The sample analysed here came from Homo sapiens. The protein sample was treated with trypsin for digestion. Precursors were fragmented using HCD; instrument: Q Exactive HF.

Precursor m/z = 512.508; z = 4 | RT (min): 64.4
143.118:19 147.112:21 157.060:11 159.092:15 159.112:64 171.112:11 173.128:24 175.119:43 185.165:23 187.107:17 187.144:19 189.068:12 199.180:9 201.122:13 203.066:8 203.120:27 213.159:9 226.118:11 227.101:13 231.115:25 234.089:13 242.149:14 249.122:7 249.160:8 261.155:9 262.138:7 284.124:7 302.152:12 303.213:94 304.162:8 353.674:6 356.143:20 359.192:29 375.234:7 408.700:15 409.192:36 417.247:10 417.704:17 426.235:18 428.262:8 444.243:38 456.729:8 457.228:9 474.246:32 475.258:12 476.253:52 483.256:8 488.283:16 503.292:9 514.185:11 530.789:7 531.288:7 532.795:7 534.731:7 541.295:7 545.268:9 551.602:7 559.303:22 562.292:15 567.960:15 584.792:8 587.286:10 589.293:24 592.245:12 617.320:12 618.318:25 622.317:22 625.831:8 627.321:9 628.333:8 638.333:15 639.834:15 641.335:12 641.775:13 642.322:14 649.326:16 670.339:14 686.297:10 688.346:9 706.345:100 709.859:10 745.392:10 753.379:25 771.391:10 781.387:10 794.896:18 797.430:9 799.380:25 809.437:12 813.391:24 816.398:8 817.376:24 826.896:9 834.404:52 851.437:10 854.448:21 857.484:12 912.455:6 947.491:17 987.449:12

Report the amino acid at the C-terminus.
Arginine, written R.

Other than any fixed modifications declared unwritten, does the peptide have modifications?
Modifications to report: none.

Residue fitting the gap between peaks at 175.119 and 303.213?
Subtraction gives 128.094, which matches the residue mass of lysine (K) (128.095).

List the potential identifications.
SDKLPEEMGLLQGSSGDKR - 0.99

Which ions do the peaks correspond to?
706.345  y7
303.213  y2
834.404  y8
175.119  y1
444.243  b4
409.192  y8-NH3++
474.246  y9++
799.380  b7
817.376  y8-NH3
559.303  y11++
356.143  internal PEE
426.235  b4-H2O
947.491  y9
417.704  y8++
649.326  y6
562.292  y5
408.700  y8-H2O++
159.092  y4+++
670.339  b6
475.258  y4
302.152  internal MGL
987.449  b9
771.391  a7
545.268  y5-NH3
203.066  b2
816.398  y8-H2O
541.295  b5
531.288  y10++ iso1
530.789  y10++
353.674  y7++

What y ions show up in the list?
y1, y2, y4, y5, y6, y7, y8, y9, y10 and y11.

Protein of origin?
Cell surface glycoprotein MUC18 (MCAM, P43121), residues 614 to 632.